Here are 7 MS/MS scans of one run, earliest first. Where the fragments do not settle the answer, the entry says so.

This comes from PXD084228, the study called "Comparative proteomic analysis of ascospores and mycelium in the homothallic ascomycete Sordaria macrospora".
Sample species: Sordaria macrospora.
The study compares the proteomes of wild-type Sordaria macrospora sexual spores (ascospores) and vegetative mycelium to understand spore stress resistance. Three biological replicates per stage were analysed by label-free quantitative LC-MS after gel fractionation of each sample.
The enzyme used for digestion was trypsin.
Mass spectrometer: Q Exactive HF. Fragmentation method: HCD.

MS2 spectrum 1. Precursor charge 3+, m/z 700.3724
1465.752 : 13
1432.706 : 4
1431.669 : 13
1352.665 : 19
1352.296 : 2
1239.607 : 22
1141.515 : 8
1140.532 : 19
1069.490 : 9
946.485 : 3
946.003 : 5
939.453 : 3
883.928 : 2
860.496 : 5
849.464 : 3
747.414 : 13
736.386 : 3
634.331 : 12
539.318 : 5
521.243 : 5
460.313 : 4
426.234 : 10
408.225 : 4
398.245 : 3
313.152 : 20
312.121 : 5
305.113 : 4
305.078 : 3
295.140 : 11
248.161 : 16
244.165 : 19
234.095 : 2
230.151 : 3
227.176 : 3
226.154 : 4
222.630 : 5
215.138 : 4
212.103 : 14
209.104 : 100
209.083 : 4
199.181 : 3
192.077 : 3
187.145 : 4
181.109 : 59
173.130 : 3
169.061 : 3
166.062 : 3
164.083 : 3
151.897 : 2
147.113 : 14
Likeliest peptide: HAPNTILIVATNPC(+57.02)DVLTK and a sodium ion in place of a proton (+21.982 Da), position not fixed by the fragments
Reliability: 90%
Protein match: L-lactate dehydrogenase (SMACR_01412, A0A8S8ZVU1)
Residues: 119-137
Interpreted peaks:
1465.752 : 13 (y13)
1432.706 : 4 (?)
1431.669 : 13 (?)
1352.665 : 19 (?)
1352.296 : 2 (?)
1239.607 : 22 (y11)
1141.515 : 8 (?)
1140.532 : 19 (y10)
1069.490 : 9 (y9)
946.485 : 3 (?)
946.003 : 5 (y17++)
939.453 : 3 (?)
883.928 : 2 (?)
860.496 : 5 (b8)
849.464 : 3 (?)
747.414 : 13 (b7)
736.386 : 3 (?)
634.331 : 12 (b6)
539.318 : 5 (int PNTIL)
521.243 : 5 (b5)
460.313 : 4 (y4)
426.234 : 10 (int PNTI)
408.225 : 4 (?)
398.245 : 3 (?)
313.152 : 20 (int PNT)
312.121 : 5 (?)
305.113 : 4 (?)
305.078 : 3 (?)
295.140 : 11 (int PNT-H2O)
248.161 : 16 (y2)
244.165 : 19 (?)
234.095 : 2 (?)
230.151 : 3 (y2-H2O)
227.176 : 3 (int IL)
226.154 : 4 (?)
222.630 : 5 (?)
215.138 : 4 (int TI)
212.103 : 14 (int PN)
209.104 : 100 (b2)
209.083 : 4 (?)
199.181 : 3 (int IL-CO)
192.077 : 3 (?)
187.145 : 4 (int TI-CO)
181.109 : 59 (a2)
173.130 : 3 (?)
169.061 : 3 (?)
166.062 : 3 (?)
164.083 : 3 (?)
151.897 : 2 (?)
147.113 : 14 (y1)

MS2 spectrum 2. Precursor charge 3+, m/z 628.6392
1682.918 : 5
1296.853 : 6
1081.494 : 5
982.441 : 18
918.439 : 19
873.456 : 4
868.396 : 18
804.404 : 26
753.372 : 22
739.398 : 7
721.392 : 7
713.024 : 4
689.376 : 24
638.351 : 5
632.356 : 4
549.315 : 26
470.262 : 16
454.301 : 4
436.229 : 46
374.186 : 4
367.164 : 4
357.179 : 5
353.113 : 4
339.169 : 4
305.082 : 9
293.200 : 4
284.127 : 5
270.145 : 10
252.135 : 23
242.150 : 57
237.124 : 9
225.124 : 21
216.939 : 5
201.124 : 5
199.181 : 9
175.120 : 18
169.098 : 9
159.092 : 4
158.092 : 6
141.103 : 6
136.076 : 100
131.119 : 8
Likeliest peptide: IQLDPATYNN(+0.98)GM(+15.99)IGGFR
Reliability: 90%
Calculated mass: 1882.8883 Da
Mass error: +3.9 ppm
Protein match: Mitochondrial phosphate carrier protein (SMACR_04143, A0A8S8ZS97)
Residues: 57-73
Order not shown by the fragments: I1-Q2, L3-D4, P5-A6, G11-M12, G14-F16
Interpreted peaks:
1682.918 : 5 (?)
1296.853 : 6 (?)
1081.494 : 5 (?)
982.441 : 18 (y9)
918.439 : 19 (y9-CH4SO)
873.456 : 4 (?)
868.396 : 18 (y8)
804.404 : 26 (y8-CH4SO)
753.372 : 22 (y7)
739.398 : 7 (b7)
721.392 : 7 (b7-H2O)
713.024 : 4 (?)
689.376 : 24 (y7-CH4SO)
638.351 : 5 (b6)
632.356 : 4 (y6-CH4SO)
549.315 : 26 (y5)
470.262 : 16 (b4)
454.301 : 4 (?)
436.229 : 46 (y4)
374.186 : 4 (?)
367.164 : 4 (?)
357.179 : 5 (int QLD)
353.113 : 4 (?)
339.169 : 4 (?)
305.082 : 9 (?)
293.200 : 4 (?)
284.127 : 5 (?)
270.145 : 10 (int PAT)
252.135 : 23 (int PAT-H2O)
242.150 : 57 (b2)
237.124 : 9 (?)
225.124 : 21 (b2-NH3)
216.939 : 5 (?)
201.124 : 5 (?)
199.181 : 9 (?)
175.120 : 18 (y1)
169.098 : 9 (int PA)
159.092 : 4 (?)
158.092 : 6 (y1-NH3)
141.103 : 6 (int PA-CO)
136.076 : 100 (Y immonium)
131.119 : 8 (?)

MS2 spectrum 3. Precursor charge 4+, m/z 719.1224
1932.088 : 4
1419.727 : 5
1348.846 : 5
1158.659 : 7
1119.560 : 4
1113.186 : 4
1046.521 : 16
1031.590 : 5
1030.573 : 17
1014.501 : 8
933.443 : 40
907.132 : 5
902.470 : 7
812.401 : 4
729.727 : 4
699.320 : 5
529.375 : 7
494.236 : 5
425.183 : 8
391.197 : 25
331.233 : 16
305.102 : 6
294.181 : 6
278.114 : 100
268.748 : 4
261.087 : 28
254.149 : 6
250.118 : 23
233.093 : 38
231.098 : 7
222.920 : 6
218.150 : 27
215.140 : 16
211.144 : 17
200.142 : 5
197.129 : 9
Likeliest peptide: YNFPLTEEELDTYVKKEEDVVIAK via the M+1 peak
Reliability: 90%
Calculated mass: 2871.4430 Da
Protein match: Uncharacterized protein (SMACR_02584, A0A8S8ZY91)
Residues: 70-93
Order not shown by the fragments: Y1-N2, P4-L5, T6-V14, E17-D19, A23-K24
Interpreted peaks:
1932.088 : 4 (?)
1419.727 : 5 (?)
1348.846 : 5 (?)
1158.659 : 7 (y10)
1119.560 : 4 (y19++)
1113.186 : 4 (?)
1046.521 : 16 (?)
1031.590 : 5 (?)
1030.573 : 17 (y9)
1014.501 : 8 (?)
933.443 : 40 (?)
907.132 : 5 (?)
902.470 : 7 (y8)
812.401 : 4 (?)
729.727 : 4 (?)
699.320 : 5 (int PLTEEE)
529.375 : 7 (y5)
494.236 : 5 (?)
425.183 : 8 (b3)
391.197 : 25 (?)
331.233 : 16 (y3)
305.102 : 6 (?)
294.181 : 6 (?)
278.114 : 100 (b2)
268.748 : 4 (?)
261.087 : 28 (b2-NH3)
254.149 : 6 (?)
250.118 : 23 (a2)
233.093 : 38 (?)
231.098 : 7 (int TE)
222.920 : 6 (?)
218.150 : 27 (y2)
215.140 : 16 (int LT)
211.144 : 17 (int PL)
200.142 : 5 (?)
197.129 : 9 (int LT-H2O)

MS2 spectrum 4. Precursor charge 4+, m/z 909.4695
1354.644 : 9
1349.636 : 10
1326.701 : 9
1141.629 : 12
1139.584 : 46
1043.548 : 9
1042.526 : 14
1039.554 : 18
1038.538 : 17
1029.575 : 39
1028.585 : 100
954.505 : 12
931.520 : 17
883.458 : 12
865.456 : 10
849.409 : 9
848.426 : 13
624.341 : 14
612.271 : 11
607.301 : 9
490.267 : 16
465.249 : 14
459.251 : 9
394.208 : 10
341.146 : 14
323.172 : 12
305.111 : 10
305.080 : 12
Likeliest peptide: LFQTPPQAAPTTTPEAGAADAAAEGQLPPVLYNPTK via the M+1 peak
Reliability: 60%
Interpreted peaks:
1354.644 : 9 (?)
1349.636 : 10 (?)
1326.701 : 9 (?)
1141.629 : 12 (?)
1139.584 : 46 (?)
1043.548 : 9 (?)
1042.526 : 14 (?)
1039.554 : 18 (?)
1038.538 : 17 (?)
1029.575 : 39 (?)
1028.585 : 100 (y9)
954.505 : 12 (b9)
931.520 : 17 (y8)
883.458 : 12 (b8)
865.456 : 10 (b8-H2O)
849.409 : 9 (?)
848.426 : 13 (?)
624.341 : 14 (?)
612.271 : 11 (?)
607.301 : 9 (?)
490.267 : 16 (b4)
465.249 : 14 (?)
459.251 : 9 (y4)
394.208 : 10 (int PPQA)
341.146 : 14 (?)
323.172 : 12 (int PPQ)
305.111 : 10 (?)
305.080 : 12 (?)

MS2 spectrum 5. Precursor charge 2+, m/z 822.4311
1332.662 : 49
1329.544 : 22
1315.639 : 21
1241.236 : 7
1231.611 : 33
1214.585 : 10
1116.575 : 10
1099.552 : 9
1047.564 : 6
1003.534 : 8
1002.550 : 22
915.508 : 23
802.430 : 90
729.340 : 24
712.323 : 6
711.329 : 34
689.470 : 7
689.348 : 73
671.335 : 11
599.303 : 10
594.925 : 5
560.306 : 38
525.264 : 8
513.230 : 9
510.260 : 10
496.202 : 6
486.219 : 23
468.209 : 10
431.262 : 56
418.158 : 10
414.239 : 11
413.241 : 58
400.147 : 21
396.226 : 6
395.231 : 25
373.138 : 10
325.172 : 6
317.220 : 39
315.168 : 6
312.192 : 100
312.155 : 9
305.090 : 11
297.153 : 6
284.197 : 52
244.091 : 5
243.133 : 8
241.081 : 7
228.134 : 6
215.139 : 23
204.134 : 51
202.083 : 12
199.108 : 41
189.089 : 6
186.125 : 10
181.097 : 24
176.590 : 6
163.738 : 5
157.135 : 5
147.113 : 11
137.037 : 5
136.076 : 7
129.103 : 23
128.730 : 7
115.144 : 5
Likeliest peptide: (+27.99)-VALTDNSIIEENLGK
Reliability: 90%
Calculated mass: 1642.8414 Da
Mass error: +3.8 ppm
Protein match: 60S ribosomal protein L7 (SMACR_02108, A0A8S8ZG88)
Residues: 166-180
Order not shown by the fragments: V1-A2
Interpreted peaks:
1332.662 : 49 (y12)
1329.544 : 22 (?)
1315.639 : 21 (y12-NH3)
1241.236 : 7 (?)
1231.611 : 33 (y11)
1214.585 : 10 (y11-NH3)
1116.575 : 10 (y10)
1099.552 : 9 (y10-NH3)
1047.564 : 6 (?)
1003.534 : 8 (?)
1002.550 : 22 (y9)
915.508 : 23 (y8)
802.430 : 90 (y7)
729.340 : 24 (b7)
712.323 : 6 (b7-NH3)
711.329 : 34 (b7-H2O)
689.470 : 7 (?)
689.348 : 73 (y6)
671.335 : 11 (y6-H2O)
599.303 : 10 (?)
594.925 : 5 (?)
560.306 : 38 (y5)
525.264 : 8 (?)
513.230 : 9 (?)
510.260 : 10 (b5-H2O)
496.202 : 6 (?)
486.219 : 23 (int IEEN)
468.209 : 10 (?)
431.262 : 56 (y4)
418.158 : 10 (int TDNS)
414.239 : 11 (y4-NH3)
413.241 : 58 (b4)
400.147 : 21 (?)
396.226 : 6 (?)
395.231 : 25 (b4-H2O)
373.138 : 10 (int EEN)
325.172 : 6 (?)
317.220 : 39 (y3)
315.168 : 6 (int NSI)
312.192 : 100 (b3)
312.155 : 9 (?)
305.090 : 11 (?)
297.153 : 6 (int NSI-H2O)
284.197 : 52 (a3)
244.091 : 5 (int EN)
243.133 : 8 (int IE)
241.081 : 7 (?)
228.134 : 6 (int NL)
215.139 : 23 (int LT)
204.134 : 51 (y2)
202.083 : 12 (int NS)
199.108 : 41 (b2)
189.089 : 6 (?)
186.125 : 10 (y2-H2O)
181.097 : 24 (b2-H2O)
176.590 : 6 (?)
163.738 : 5 (?)
157.135 : 5 (?)
147.113 : 11 (y1)
137.037 : 5 (?)
136.076 : 7 (?)
129.103 : 23 (y1-H2O)
128.730 : 7 (?)
115.144 : 5 (?)

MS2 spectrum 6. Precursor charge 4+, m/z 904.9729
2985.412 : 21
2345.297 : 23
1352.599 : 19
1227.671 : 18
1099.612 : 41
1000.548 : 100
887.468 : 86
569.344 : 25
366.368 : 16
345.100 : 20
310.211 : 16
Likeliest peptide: IPAIENLGVAGPHDAIDFTDNDIQVLGNFPLSPR via the M+1 peak
Reliability: 55%
Interpreted peaks:
2985.412 : 21 (?)
2345.297 : 23 (?)
1352.599 : 19 (?)
1227.671 : 18 (y11)
1099.612 : 41 (y10)
1000.548 : 100 (y9)
887.468 : 86 (y8)
569.344 : 25 (y5)
366.368 : 16 (?)
345.100 : 20 (int DND)
310.211 : 16 (?)

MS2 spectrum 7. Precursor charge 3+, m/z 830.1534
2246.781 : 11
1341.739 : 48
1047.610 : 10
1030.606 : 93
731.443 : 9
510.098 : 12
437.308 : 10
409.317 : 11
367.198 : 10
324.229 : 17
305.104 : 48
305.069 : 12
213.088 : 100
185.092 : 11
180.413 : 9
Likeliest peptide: LPLIPAPTPFVPDVPTFLNLIGR via the M+1 peak
Reliability: 60%
Interpreted peaks:
2246.781 : 11 (?)
1341.739 : 48 (y12)
1047.610 : 10 (b10)
1030.606 : 93 (y9)
731.443 : 9 (?)
510.098 : 12 (?)
437.308 : 10 (b4)
409.317 : 11 (?)
367.198 : 10 (?)
324.229 : 17 (b3)
305.104 : 48 (?)
305.069 : 12 (?)
213.088 : 100 (?)
185.092 : 11 (?)
180.413 : 9 (?)